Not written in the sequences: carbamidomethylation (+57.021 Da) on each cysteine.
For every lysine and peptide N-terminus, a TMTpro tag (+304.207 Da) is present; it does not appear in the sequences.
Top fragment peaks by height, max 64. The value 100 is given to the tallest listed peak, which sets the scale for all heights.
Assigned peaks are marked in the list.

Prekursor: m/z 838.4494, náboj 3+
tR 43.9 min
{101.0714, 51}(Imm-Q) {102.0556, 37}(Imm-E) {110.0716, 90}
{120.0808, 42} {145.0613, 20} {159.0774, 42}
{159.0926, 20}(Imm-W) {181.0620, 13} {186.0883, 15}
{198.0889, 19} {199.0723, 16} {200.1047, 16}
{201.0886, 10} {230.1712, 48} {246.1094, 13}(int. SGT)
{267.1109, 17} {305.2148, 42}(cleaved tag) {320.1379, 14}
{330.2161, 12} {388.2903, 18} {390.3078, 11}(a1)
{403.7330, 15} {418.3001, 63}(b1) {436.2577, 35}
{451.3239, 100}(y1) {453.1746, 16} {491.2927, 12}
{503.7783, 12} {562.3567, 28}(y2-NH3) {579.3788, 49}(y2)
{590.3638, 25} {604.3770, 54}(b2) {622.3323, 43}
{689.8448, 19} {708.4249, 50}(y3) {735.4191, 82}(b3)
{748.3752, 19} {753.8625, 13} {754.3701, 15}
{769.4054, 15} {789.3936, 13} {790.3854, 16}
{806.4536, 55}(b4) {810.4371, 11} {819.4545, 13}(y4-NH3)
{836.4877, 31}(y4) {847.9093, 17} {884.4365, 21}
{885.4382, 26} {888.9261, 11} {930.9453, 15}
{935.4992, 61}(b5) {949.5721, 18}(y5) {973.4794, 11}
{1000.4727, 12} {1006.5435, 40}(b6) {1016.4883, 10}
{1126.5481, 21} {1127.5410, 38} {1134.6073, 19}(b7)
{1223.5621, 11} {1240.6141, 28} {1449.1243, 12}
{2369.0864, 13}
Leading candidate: LWMAEAQSGTGQLQEQK, probability 0.99
Modifications: only the fixed ones; Theoretical neutral mass: 2512.3241 Da; Intensity explained: 48%; Cleavages seen: 12 of 16; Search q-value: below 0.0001; Source protein: AP-4 complex accessory subunit RUSC1 (Rusc1, Q8BG26); Position in protein: 461-477; Measured neutral mass: 2512.326 Da; Order not fixed by the main ion series: S8-Q12

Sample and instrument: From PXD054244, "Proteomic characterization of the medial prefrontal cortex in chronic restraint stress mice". The sample comes from Mus musculus. Conditions of this sample: material: medial prefrontal cortex. Proteolysis: trypsin. The experiment used Orbitrap Fusion Lumos as its mass spectrometer.